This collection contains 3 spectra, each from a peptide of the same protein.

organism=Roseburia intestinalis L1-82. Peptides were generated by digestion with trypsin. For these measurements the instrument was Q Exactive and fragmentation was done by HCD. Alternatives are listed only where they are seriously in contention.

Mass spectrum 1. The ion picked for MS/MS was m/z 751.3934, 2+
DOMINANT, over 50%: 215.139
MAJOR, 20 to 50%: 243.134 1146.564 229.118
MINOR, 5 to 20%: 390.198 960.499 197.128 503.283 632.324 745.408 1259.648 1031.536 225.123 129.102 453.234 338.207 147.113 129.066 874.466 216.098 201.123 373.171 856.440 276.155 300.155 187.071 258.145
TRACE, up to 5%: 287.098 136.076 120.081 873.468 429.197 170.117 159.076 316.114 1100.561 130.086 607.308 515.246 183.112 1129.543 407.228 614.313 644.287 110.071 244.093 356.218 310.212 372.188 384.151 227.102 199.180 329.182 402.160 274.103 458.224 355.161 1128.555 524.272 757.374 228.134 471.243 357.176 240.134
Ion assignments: 215.139 a2+ | 243.134 b2+ | 1146.564 y10+ | 229.118 int ID | 390.198 y3+ | 960.499 y8+ | 503.283 y4+ | 632.324 y5+ | 745.408 y6+ | 1259.648 y11+ | 1031.536 y9+ | 225.123 b2-H2O+ | 129.102 y1-H2O+ | 453.234 b4-H2O+ | 338.207 b3-H2O+ | 147.113 y1+ | 216.098 int SQ | 201.123 int ID-CO | 373.171 y3-NH3+ | 856.440 y7-NH3+ | 276.155 y2+ | 300.155 int IDA | 187.071 int DA | 258.145 y2-H2O+ | 873.468 y7+ | 159.076 int AS | 130.086 y1-NH3+ | 1129.543 y10-NH3+ | 614.313 y5-H2O+ | 244.093 int NE | 356.218 b3+ | 372.188 y3-H2O+ | 329.182 int SQL | 402.160 int DASQ | 274.103 int DAS | 458.224 int SQLE | 1128.555 y10-H2O+ | 524.272 b5-H2O+ | 757.374 b7+ | 228.134 int LN | 471.243 b4+ | 357.176 int ELN
Matches:
1. EIIDASQLELNEK - 99%

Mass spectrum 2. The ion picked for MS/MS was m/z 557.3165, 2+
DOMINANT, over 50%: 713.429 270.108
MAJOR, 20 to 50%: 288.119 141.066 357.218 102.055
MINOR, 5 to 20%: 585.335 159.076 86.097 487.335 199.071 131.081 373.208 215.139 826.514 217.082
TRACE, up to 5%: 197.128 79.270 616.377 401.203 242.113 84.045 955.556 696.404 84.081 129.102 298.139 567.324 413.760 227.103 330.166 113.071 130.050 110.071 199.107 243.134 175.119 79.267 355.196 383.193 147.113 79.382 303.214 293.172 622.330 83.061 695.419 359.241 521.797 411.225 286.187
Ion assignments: 713.429 y6+ | 270.108 b3-H2O+ | 288.119 b3+ | 141.066 b2-H2O+ | 357.218 y6++ | 102.055 imm(E) | 159.076 b2+ | 86.097 imm(L/I) | 487.335 y4+ | 199.071 int SE-H2O | 131.081 a2+ | 373.208 a4+ | 215.139 int EI-CO | 826.514 y7+ | 217.082 int SE | 616.377 y5+ | 401.203 b4+ | 84.045 imm(E-H2O) | 955.556 y8+ | 696.404 y6-NH3+ | 84.081 imm(K-NH3) | 129.102 y1-H2O+ | 298.139 int PEA | 567.324 int PEAIR | 413.760 y7++ | 227.103 int PE | 330.166 int SEI | 199.107 int PE-CO | 243.134 int EI | 383.193 b4-H2O+ | 147.113 y1+ | 303.214 y2+ | 695.419 y6-H2O+ | 521.797 y9++ | 411.225 int IPEA | 286.187 y2-NH3+
Matches:
1. ASEIPEAIRK - 99%

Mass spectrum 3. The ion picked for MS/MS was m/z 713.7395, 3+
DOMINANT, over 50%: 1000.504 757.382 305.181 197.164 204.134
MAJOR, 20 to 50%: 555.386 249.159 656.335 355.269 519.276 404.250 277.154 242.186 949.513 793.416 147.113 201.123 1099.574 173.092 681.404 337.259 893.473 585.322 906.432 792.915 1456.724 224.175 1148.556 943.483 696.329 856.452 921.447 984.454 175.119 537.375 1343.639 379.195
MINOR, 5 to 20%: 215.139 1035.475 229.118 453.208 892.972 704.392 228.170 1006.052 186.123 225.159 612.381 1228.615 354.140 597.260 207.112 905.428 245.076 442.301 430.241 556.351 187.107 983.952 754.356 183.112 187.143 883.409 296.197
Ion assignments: 1000.504 y10+ | 757.382 y7+ | 305.181 y3+ | 204.134 y2+ | 555.386 b5+ | 656.335 y6+ | 355.269 b3+ | 519.276 y5+ | 404.250 y4+ | 242.186 b2+ | 949.513 y18++ | 793.416 y15++ iso1 | 147.113 y1+ | 201.123 int TV | 1099.574 y11+ | 337.259 b3-H2O+ | 893.473 y17++ iso1 | 792.915 y15++ | 1456.724 y14+ | 224.175 b2-H2O+ | 943.483 y9+ | 856.452 y8+ | 537.375 b5-H2O+ | 1343.639 y13+ | 379.195 y7++ | 215.139 int IT | 229.118 int LD | 453.208 int VTHD | 892.972 y17++ | 228.170 int VK | 1006.052 y19++ | 186.123 y2-H2O+ | 225.159 b2-NH3+ | 1228.615 y12+ | 354.140 int THD | 245.076 int DE | 442.301 int ITVK | 187.107 y2-NH3+ | 183.112 int TV-H2O | 187.143 int IT-CO
Matches:
1. KLITVKLDEVGSVTHDVTGK - 99%

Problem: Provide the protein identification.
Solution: Small ribosomal subunit protein uS5 (rpsE, C7GCY7).

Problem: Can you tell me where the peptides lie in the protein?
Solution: EIIDASQLELNEK (4-16), ASEIPEAIRK (55-64), KLITVKLDEVGSVTHDVTGK (72-91).

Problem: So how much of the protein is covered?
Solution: Coverage by residue: 43 of 169 (25%).